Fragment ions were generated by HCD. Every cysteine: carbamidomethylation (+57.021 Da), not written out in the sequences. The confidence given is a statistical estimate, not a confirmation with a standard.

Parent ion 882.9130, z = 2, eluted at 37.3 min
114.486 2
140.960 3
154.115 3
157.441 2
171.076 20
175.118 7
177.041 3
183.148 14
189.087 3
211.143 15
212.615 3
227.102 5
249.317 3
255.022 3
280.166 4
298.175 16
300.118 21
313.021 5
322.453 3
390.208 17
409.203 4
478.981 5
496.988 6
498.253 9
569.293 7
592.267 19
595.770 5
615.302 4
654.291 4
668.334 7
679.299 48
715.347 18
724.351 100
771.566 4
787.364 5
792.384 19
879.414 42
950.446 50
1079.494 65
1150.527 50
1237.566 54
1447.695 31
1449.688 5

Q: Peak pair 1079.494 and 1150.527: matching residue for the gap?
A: The spacing of 71.033 matches alanine (A), whose residue mass is 71.037.

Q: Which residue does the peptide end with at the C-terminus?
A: Arginine, symbol R.

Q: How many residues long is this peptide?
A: 17 amino acid residues.

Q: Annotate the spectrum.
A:
175.118 → y_1 +R
390.208 → y_3 +SQ
592.267 → y_5 +SD
679.299 → y_6 +S
792.384 → y_7 +L
879.414 → y_8 +S
950.446 → y_9 +A
1079.494 → y_10 +E
1150.527 → y_11 +A
1237.566 → y_12 +S
1447.695 → y_14 +PL
724.351 → y_14^2+
189.087 → b_2 +ST
615.302 → b_6
715.347 → y_14-H2O^2+
171.076 → b_2-H2O
300.118 → b_3-H2O
183.148 → internal-PL-CO
211.143 → internal-PL
227.102 → internal-EP
280.166 → internal-PLS-H2O
298.175 → internal-PLS
498.253 → internal-PLSAE
569.293 → internal-PLSAEA

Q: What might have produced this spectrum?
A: STEPLSAEASLSSDSQR [99%]

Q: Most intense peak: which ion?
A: The ion y_14^2+ accounts for m/z 724.351: the last 14 residues (PLSAEASLSSDSQR), charge 2+.

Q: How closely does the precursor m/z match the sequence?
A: The error is -3.3 ppm relative to the theoretical m/z of 882.9160.

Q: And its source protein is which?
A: RUN domain-containing protein 3A (RUNDC3A, Q59EK9), residues 369 to 385.

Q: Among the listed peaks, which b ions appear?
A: b2 and b6.